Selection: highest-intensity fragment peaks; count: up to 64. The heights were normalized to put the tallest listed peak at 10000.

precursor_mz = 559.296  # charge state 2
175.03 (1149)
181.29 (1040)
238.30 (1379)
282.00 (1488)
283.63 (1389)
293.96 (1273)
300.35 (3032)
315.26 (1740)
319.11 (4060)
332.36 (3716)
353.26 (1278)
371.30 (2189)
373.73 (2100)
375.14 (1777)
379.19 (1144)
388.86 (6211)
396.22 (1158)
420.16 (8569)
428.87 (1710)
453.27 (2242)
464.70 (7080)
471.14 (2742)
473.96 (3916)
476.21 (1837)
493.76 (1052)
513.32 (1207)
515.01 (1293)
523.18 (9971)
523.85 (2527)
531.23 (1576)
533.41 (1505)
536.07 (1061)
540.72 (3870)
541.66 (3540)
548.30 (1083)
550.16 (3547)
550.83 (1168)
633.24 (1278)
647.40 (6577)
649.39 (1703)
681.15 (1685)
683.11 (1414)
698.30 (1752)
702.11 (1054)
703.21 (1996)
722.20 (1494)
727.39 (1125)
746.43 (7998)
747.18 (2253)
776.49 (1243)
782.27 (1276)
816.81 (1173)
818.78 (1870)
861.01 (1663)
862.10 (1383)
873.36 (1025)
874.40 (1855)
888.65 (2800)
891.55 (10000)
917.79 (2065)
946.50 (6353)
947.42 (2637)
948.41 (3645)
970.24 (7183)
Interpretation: LLDENITSGR [confident]
Calculated monoisotopic mass: 1116.5775 Da | Explained intensity: 30% | Bonds covered: 7 of 9 | Protein: Os11g0532200 protein (Os11g0532200, A0A979HJ44) | Precursor neutral mass: 1116.577 Da | Residues the ladder does not order: S8-G9
Fragment annotation: 175.03 [y1], 319.11 [y3], 388.86 [y7^2], 420.16 [y4], 453.27 [b4-H2O], 471.14 [b4], 533.41 [y5], 550.16 [precursor-H2O^2], 647.40 [y6], 698.30 [b6], 776.49 [y7], 782.27 [b7-NH3], 873.36 [y8-H2O], 891.55 [y8]

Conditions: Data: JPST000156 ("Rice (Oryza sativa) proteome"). The sample originates from Oryza sativa. Conditions of this sample: material: undifferentiated cultured cells; extract: tryptic digest; fraction: SCX fraction 2. Proteins were cut into peptides with trypsin. Run on LTQ Orbitrap. Fragment m/z values are accurate only to about 0.5.